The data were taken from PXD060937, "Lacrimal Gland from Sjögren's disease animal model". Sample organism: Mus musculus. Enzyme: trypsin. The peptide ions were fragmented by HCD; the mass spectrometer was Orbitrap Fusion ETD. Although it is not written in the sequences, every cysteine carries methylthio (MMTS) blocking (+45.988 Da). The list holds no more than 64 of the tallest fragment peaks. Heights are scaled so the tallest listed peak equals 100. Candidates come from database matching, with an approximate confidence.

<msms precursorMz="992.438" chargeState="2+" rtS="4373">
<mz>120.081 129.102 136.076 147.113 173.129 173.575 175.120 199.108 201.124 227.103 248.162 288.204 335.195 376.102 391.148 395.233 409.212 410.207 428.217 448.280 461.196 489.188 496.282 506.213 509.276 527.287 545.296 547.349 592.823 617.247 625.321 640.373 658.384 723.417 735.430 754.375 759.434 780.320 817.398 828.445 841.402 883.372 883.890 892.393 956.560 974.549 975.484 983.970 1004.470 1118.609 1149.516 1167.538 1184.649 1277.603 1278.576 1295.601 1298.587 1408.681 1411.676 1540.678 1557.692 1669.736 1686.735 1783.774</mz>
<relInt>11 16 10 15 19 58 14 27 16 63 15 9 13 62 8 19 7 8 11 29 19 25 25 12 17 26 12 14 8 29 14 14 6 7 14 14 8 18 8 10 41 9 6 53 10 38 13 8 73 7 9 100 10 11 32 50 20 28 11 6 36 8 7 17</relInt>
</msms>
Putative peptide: VTPECLQYYSEETFTK (high, 99%)
Monoisotopic mass: 1982.8642 Da | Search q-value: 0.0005 | Taxon: Mus musculus | Observed mass: 1982.861 Da | Cleavage: one end was not made by the enzyme | Stretches of unproven order: V1-T2
Assignments:
120.081,F immonium
129.102,y1-H2O
136.076,Y immonium
147.113,y1
173.129,a2
199.108,int(TP)
201.124,b2
227.103,int(PE)
248.162,y2
376.102,int(PEC)
391.148,int(CLQ)
395.233,y3
409.212,b4-H2O
489.188,int(PECL)
496.282,y4
617.247,int(PECLQ)
625.321,y5
754.375,y6
841.402,y7
883.372,y14-H2O 2+
883.890,y14-NH3 2+
892.393,y14 2+
1004.470,y8
1149.516,y9-H2O
1167.538,y9
1277.603,y10-H2O
1278.576,y10-NH3
1295.601,y10
1408.681,y11
1540.678,y12-NH3
1557.692,y12
1686.735,y13
1783.774,y14